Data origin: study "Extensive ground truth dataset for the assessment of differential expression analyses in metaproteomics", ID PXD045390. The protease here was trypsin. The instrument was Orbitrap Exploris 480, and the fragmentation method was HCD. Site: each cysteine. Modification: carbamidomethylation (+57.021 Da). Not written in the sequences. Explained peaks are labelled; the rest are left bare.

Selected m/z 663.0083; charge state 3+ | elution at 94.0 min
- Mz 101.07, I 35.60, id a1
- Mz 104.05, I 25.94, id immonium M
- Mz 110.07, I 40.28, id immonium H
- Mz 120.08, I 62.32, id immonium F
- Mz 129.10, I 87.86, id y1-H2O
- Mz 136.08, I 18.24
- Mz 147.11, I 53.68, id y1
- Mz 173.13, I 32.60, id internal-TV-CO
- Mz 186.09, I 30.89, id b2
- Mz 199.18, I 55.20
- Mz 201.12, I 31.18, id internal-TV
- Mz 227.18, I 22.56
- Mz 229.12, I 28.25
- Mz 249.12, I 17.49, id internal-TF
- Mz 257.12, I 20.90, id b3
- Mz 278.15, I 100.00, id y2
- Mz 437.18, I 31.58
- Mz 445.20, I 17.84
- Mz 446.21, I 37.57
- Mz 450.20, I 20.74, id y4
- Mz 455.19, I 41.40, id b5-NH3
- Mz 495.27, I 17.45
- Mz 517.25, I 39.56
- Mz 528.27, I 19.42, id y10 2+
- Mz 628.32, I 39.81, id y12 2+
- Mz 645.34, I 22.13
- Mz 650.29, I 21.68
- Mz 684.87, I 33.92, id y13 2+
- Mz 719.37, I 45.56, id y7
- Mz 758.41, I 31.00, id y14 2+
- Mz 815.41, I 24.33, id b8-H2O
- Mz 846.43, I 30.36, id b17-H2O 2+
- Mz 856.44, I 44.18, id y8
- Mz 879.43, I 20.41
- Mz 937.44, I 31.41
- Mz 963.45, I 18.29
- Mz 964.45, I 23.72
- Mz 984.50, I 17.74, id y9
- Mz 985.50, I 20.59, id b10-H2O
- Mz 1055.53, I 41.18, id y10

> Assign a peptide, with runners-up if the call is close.
QGANTFLTVAQHGLVGDMK (99%)

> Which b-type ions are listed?
b2 and b3.

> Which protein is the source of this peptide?
non-specific serine/threonine protein kinase (RL2732, Q1MFQ3, Rhizobium johnstonii), residues 396 to 414 (other genes whose proteins hold it: 13).